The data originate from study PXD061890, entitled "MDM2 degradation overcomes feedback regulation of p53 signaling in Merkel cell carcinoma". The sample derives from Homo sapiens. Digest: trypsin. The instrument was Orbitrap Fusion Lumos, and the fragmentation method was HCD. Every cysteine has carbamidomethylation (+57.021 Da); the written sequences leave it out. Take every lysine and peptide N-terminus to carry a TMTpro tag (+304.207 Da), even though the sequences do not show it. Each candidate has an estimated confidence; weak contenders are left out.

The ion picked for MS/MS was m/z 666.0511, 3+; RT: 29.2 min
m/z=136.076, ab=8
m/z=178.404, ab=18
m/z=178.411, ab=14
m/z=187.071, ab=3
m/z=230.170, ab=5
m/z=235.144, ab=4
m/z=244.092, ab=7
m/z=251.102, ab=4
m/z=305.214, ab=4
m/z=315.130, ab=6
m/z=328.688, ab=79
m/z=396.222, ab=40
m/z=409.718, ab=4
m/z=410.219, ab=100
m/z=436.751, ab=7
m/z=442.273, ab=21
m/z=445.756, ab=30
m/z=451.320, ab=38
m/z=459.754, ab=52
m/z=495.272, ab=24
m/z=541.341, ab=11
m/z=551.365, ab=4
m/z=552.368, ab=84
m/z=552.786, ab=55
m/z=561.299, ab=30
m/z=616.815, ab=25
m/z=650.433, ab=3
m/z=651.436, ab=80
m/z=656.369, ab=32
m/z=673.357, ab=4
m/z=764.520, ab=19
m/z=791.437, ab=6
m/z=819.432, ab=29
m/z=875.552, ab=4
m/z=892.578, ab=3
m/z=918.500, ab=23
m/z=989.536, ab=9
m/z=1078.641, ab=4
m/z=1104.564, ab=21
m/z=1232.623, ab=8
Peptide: HVDYVADQIVTK (99%)
Calculated monoisotopic mass: 1995.1286 Da; Share of listed intensity explained: 82%; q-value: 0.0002; Neutral mass: 1995.131 Da; Stretches of unproven order: none
What each peak is:
immonium Y: 136.076
internal AD: 187.071
internal DQ: 244.092
cleaved tag: 305.214
internal ADQ: 315.130
b3++: 328.688
b4++: 410.219
b1: 442.273
y1: 451.320
b5++: 459.754
b6++: 495.272
b2: 541.341
y2: 552.368
b7++: 552.786
b8++: 616.815
y3: 651.436
b3: 656.369
b9++: 673.357
y4: 764.520
a4: 791.437
b4: 819.432
y5-NH3: 875.552
y5: 892.578
b5: 918.500
b6: 989.536
y7: 1078.641
b7: 1104.564
b8: 1232.623